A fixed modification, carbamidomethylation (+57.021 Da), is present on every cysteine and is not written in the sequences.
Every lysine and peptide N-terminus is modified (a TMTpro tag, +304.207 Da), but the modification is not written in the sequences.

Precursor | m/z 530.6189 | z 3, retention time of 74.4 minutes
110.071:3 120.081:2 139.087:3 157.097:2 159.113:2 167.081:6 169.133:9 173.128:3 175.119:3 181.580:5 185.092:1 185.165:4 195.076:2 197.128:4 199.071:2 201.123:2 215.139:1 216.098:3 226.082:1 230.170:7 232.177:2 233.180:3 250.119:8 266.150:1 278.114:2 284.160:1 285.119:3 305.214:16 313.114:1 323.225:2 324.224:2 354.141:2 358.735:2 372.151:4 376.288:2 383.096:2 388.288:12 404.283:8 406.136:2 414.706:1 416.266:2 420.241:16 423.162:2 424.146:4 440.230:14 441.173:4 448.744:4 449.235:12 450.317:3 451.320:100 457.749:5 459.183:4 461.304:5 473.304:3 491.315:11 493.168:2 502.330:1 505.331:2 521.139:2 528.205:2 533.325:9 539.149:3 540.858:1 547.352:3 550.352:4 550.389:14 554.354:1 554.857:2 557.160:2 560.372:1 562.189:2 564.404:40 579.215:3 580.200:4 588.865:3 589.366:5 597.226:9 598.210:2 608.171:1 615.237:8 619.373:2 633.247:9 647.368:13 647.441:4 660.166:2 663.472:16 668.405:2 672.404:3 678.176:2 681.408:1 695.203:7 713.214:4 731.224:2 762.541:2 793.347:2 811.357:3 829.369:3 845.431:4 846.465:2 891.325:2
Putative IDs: {"DLNES(ph)PVK": "99%"}
Precursor mass error: -0.6 ppm; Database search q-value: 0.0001; Protein: BRCA1-A complex subunit RAP80 (UIMC1, Q96RL1); Position in protein: 673-680; Organism: Homo sapiens; Measured neutral mass: 1588.835 Da; Order not shown by the fragments: E4-S5
Assigned peaks:
  451.320 y1
  550.389 y2
  647.441 y3
  324.224 y3^2
  420.241 b1
  533.325 b2
  647.368 b3
  358.735 y4-98^2
  845.431 b5-98
  505.331 a2
  619.373 a3
  493.168 internal ES(ph)PV
  305.214 cleaved tag

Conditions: The sample was taken from Homo sapiens. The sample: material: cortical organoids. Peptides were generated by digestion with trypsin. Acquired on Orbitrap Fusion Lumos with HCD.